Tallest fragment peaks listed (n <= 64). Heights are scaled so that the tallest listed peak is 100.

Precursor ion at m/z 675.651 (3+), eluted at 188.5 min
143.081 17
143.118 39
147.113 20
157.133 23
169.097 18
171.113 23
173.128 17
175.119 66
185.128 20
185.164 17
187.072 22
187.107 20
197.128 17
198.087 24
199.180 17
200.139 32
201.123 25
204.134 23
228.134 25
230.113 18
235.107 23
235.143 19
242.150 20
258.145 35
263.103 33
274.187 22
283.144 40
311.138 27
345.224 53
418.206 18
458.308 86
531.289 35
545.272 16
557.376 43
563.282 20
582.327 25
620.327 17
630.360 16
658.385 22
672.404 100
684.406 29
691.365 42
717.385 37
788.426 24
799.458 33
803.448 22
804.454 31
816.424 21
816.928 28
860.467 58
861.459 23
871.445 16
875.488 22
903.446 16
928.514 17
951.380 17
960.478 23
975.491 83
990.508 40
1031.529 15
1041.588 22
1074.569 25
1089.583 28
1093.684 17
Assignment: AASFGMAGEEVDGMDVLAVR, probability 99%
Molecular formula: C85H137N23O30S2
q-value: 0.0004
Residues the ladder does not order: F4-E10
Assignments: {"y6": 672.404, "y4": 458.308, "y9": 975.491, "y1": 175.119, "y8": 860.467, "y3": 345.224, "y5": 557.376, "y10": 1074.569, "y2": 274.187, "y7": 803.448, "b3": 230.113, "b2": 143.081, "b10": 951.380}

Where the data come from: The sample: organism: Synechococcus; treatment: cyanophage infection. Cleavage enzyme: trypsin. The mass spectrometer used was Q Exactive, with HCD as the fragmentation method.